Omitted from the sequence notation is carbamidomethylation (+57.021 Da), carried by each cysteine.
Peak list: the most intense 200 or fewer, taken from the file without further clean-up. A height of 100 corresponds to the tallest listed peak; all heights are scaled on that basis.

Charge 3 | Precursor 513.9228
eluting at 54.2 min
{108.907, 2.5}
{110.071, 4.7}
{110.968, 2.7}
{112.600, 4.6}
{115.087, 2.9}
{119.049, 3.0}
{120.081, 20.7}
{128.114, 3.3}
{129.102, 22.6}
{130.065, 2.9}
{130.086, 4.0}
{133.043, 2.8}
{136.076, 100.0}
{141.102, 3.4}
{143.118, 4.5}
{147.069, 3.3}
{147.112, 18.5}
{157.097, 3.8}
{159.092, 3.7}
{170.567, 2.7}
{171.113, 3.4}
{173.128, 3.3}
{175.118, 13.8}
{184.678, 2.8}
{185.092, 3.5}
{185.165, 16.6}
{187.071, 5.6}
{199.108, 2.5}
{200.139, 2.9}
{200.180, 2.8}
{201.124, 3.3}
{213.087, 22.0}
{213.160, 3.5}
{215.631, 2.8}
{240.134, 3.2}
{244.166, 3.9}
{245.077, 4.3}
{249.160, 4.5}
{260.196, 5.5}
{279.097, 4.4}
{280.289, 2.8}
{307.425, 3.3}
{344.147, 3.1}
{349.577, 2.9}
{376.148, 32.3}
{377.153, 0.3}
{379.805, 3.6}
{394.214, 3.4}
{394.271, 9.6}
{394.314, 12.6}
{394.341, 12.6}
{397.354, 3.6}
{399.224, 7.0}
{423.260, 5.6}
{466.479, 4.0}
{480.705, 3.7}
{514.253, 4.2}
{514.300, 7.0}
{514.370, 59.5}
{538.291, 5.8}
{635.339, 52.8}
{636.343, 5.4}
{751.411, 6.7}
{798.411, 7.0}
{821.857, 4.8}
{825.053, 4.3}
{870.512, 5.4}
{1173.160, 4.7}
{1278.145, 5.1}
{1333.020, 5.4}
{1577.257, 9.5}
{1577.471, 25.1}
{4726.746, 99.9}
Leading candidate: VIGEVDEYPDYIK - firm, 99%
Formula: C71H106N14O24
Share of listed intensity explained: 38%
Cleavages seen: 8 of 12
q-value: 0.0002
Measured neutral mass: 1538.747 Da
Assignments: y1-H2O at 129.102; y1-NH3 at 130.086; Y immonium at 136.076; y1 at 147.112; a2 at 185.165; b2 at 213.160; y2 at 260.196; int(EVD) at 344.147; int(YPD) at 376.148; int(YPD) 13C at 377.153; b4 at 399.224; y3 at 423.260; y4 at 538.291; y5 at 635.339; y5 13C at 636.343; y6 at 798.411

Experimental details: organism=Schistosoma mansoni. Sample details: material: esophageal fragment of adult worm; time: adult, 45 days after mouse infection. Proteins were digested with trypsin. Data were collected on Q Exactive HF.